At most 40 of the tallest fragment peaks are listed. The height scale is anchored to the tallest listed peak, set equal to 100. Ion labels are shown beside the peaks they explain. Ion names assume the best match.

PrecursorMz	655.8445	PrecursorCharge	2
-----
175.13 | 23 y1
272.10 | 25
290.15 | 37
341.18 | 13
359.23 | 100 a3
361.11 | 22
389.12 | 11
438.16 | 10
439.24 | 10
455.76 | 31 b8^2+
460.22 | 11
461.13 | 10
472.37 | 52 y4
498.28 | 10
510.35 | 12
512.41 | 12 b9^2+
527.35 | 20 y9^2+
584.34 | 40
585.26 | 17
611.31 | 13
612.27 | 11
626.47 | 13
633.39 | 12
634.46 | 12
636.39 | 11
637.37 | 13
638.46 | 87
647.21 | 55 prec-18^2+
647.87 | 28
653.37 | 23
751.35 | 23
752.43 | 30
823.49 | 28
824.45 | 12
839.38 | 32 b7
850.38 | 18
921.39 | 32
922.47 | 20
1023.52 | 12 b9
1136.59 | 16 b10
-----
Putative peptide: RTEAEHDAIIR - 0.95
Mods: none
Chemical formula: C54H91N19O19
Calculated mass: 1309.6739 Da
Error: +0.4 ppm
Explained intensity: 37%
Bonds covered: 5 of 10
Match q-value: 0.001
Measured neutral mass: 1309.674 Da
Residues whose order the peaks leave open: R1-T2, E3-D7

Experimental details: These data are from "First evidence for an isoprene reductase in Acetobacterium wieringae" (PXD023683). Conditions of this sample: organism: enrichment culture (Acetobacterium wieringae and Comamonas sp.); material: cells; medium: H2/bicarbonate minimal medium; treatment: no isoprene; time: 10 days. The protease used was trypsin. Recorded with HCD fragmentation (instrument: Orbitrap Fusion Lumos). Low-resolution MS/MS; allow 0.5 m/z on fragment masses.